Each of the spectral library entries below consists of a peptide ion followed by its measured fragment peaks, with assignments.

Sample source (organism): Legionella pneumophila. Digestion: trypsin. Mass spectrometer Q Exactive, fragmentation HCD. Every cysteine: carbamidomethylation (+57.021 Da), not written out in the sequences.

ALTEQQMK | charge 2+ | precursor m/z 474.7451
157.1335=100 [a2]
764.3605=82 [y6]
129.1023=39 [y1-18]
173.1284=33
185.1284=28 [b2]
663.3129=22 [y5]
187.1077=21
534.2702=16 [y4]
147.1127=15 [y1]
517.2437=11 [y4-17]
774.3450=9
487.2144=9 [internal TEQQ]
101.0713=8 [imm Q]
516.2598=8 [y4-18]
203.1026=8 [internal TE-28]
231.0974=8 [internal TE]
257.1242=7 [internal QQ]
130.0863=7 [y1-17]
278.1531=7 [y2]
406.2115=7 [y3]
274.1394=7
248.1603=7
256.1289=6
389.1849=6 [y3-17]
465.7394=6 [prec-18(2+)]
430.2201=6 [y7-18(2+)]
185.0921=5
201.1233=5
645.3016=5 [y5-18]
283.1396=5
388.2004=5 [y3-18]
359.1559=5 [internal TEQ]
215.0848=4
501.3138=4
618.2556=4
302.3605=4
213.5089=4
187.1441=4 [internal LT-28]
368.1562=4
215.1389=4 [internal LT]
186.1237=4
260.1967=4
136.0756=4
213.0868=4 [internal TE-18]
240.0975=4
175.1189=3
286.1758=3 [b3]
561.2708=3
199.1804=3
102.0553=3 [imm E]
213.5028=3
388.2299=3
145.0972=3
497.2711=3
376.1822=3
173.0920=3
856.4196=3
110.0716=3
747.3296=3 [y6-17]
660.3007=3
268.1654=3 [b3-18]
214.1184=3
423.1941=3
877.4453=2 [y7]
Assignment confidence: very high, 99%

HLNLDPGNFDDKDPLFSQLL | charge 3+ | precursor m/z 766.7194
120.0810=100 [imm F]
593.3043=99 [b5]
846.4048=37 [b15(2+)]
251.1501=37 [b2]
216.0979=29 [internal SQ]
245.1859=28 [y2]
872.4260=23
110.0716=21 [imm H]
861.4218=16 [b8]
101.0714=15 [imm Q]
223.1553=15 [a2]
985.5106=14
741.3365=13 [b13(2+)]
243.2794=13
211.1441=13 [internal PL]
478.2773=13 [b4]
132.1020=11 [y1]
661.3308=11
919.9394=11 [b16(2+)]
183.1492=10 [internal PL-28]
1200.6372=9
329.1817=9 [internal SQL]
655.3527=9
105.0662=8
924.5260=8
1099.5074=8
129.1024=7
1098.5958=7
889.3692=7
269.1243=7 [internal PGN]
837.8923=7 [b15-17(2+)]
347.1826=7 [b3-18]
1461.6633=7
1027.4836=6 [b18(2+)]
493.2587=6
1053.5679=6
365.1931=6 [b3]
747.3774=6 [b7]
363.1661=6 [internal FSQ]
1246.5746=6
235.1076=6 [internal FS]
832.4096=6
768.4363=6
358.2123=5 [internal PLF]
212.1030=5
326.1708=5 [internal LDP]
1008.4890=5 [b9]
831.3890=5
214.4492=5
228.1342=5 [internal LN]
1123.5172=5 [b10]
790.3652=5 [b14(2+) 13C]
302.3624=4
284.1604=4
575.2932=4 [b5-18]
136.0757=4
355.2340=4 [y3-18]
1238.5420=4 [b11]
789.8629=4 [b14(2+)]
957.5161=4
518.2946=4
1482.6663=4 [b13 13C]
1481.6650=4 [b13]
201.1233=4
Assignment confidence: very high, 99%

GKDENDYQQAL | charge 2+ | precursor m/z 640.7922
776.4155=100
249.1233=84
875.4830=66
231.1127=63
388.1500=58
129.1023=58
136.0757=56 [imm Y]
132.1020=55 [y1]
647.3725=55
1004.5262=52
259.1076=51
203.1390=48 [y2]
101.0714=41 [imm Q]
102.0554=36 [imm E]
277.1181=35
302.3664=31
659.2631=30 [b6]
406.1605=30
186.1238=30 [b2]
332.2289=29
758.4050=29
631.8163=28
950.3855=27 [b8]
822.3275=27 [b7]
447.2554=24
313.1867=20 [y3-18]
546.3242=20
240.0977=19
487.2190=19
147.1128=17
120.0809=17
862.3758=17
183.1128=17
201.1231=17
1078.4434=16 [b9]
189.0871=16
292.1287=14
229.1179=14
442.2299=14 [y4-17]
269.1133=13
257.1241=13
986.5123=13
254.1498=13
493.7614=12
301.1504=12 [b3]
397.6694=12
373.2073=11
531.2120=10 [b9-17(2+)]
283.1400=10 [b3-18]
474.1466=10 [internal DEND]
242.1133=10
424.2184=10
251.1027=9
355.1971=9
475.6965=9 [b8(2+)]
459.2234=9
157.1335=9
805.3010=9 [b7-17]
129.0659=9
130.0864=9
544.2357=9 [b5]
360.1551=8
411.6664=8 [b7(2+)]
430.1927=8 [b4]
Assignment confidence: very high, 99%